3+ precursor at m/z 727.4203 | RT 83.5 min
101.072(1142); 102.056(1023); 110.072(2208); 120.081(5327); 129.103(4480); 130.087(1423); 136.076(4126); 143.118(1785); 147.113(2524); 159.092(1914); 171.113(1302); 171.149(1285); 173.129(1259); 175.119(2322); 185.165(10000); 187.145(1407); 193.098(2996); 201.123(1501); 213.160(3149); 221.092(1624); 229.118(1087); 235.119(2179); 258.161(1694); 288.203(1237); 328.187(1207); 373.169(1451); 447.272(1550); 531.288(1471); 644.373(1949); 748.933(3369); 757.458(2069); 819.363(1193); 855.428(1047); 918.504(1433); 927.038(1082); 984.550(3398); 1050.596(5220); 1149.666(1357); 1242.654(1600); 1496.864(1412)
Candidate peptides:
1. VIDSGIVPHLVPLLSHQEVK (confidence 0.90)
Molecular formula: C100H166N26O28 | Calculated mass: 2179.2365 Da | Precursor mass error: +1.2 ppm | Share of listed intensity explained: 63% | Backbone bonds with an ion: 7 of 19 | From protein: Importin subunit alpha-3 (KPNA4, O00629) | Taxon: Homo sapiens | Precursor neutral mass: 2179.239 Da | Order taken from the database: V1-I2, S4-V7, P8-H9, P12-V19
Ion assignments:
ion	m/z
immonium Q	101.072
immonium E	102.056
immonium H	110.072
y1-H2O	129.103
y1-NH3	130.087
internal-GI-CO	143.118
y1	147.113
internal-GI	171.113
internal-LS-CO	173.129
a2	185.165
internal-LS	201.123
b2	213.160
internal-ID	229.118
internal-PH	235.119
b3	328.187
internal-IDSG	373.169
internal-IVPH	447.272
y13²⁺	748.933
b9	918.504
y17²⁺	927.038
y18²⁺	984.550
y9	1050.596
y10	1149.666
y13	1496.864

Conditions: The biological source of the sample is Homo sapiens. The study tests whether extracting human tissue proteins with Triton X-100/TBS buffer, enriching low-abundance proteins with ProteoMiner and fractionating peptides helps find 'missing proteins' not yet confirmed by mass spectrometry. Bladder, colon, kidney and liver tissues were each analysed as many peptide fractions. Candidates were then checked by PRM. Conditions of this sample: material: bladder tissue; method: LC-MS/MS, Q Exactive HF. Which fragmentation method? HCD.